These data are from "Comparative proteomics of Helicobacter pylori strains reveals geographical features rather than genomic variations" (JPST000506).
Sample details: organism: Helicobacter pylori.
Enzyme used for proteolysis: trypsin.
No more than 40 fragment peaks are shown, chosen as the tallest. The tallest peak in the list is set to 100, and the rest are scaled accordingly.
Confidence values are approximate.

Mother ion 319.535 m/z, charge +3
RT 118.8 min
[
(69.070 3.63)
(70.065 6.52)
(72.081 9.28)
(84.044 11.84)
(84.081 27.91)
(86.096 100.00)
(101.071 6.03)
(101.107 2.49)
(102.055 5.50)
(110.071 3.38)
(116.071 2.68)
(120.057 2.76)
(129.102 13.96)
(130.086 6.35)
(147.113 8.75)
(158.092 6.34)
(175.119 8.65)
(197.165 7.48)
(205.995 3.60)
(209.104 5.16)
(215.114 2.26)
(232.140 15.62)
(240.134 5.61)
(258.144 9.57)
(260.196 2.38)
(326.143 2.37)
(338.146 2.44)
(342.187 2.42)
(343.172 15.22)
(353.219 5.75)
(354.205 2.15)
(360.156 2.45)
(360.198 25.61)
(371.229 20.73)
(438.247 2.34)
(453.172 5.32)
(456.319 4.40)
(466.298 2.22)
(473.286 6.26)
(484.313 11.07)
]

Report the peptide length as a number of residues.
A total of 8 residues.

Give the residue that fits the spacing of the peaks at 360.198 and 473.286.
Here the gap is 113.088, a match for leucine or isoleucine (L/I) with its residue mass of 113.084.

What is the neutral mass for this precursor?
The neutral mass is 955.583 Da, from (m/z − 1.00728) × 3.

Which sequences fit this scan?
KEIILQGR 99%

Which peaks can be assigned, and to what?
[(175.119, "y1"), (232.140, "y2"), (360.198, "y3"), (473.286, "y4"), (258.144, "b2"), (371.229, "b3"), (484.313, "b4"), (158.092, "y1-NH3"), (215.114, "y2-NH3"), (342.187, "y3-H2O"), (343.172, "y3-NH3"), (240.134, "b2-H2O"), (353.219, "b3-H2O"), (354.205, "b3-NH3"), (466.298, "b4-H2O"), (101.107, "a1"), (456.319, "a4"), (84.044, "E-H2O immonium"), (84.081, "K-NH3 immonium"), (86.096, "L/I immonium"), (101.071, "Q immonium"), (102.055, "E immonium")]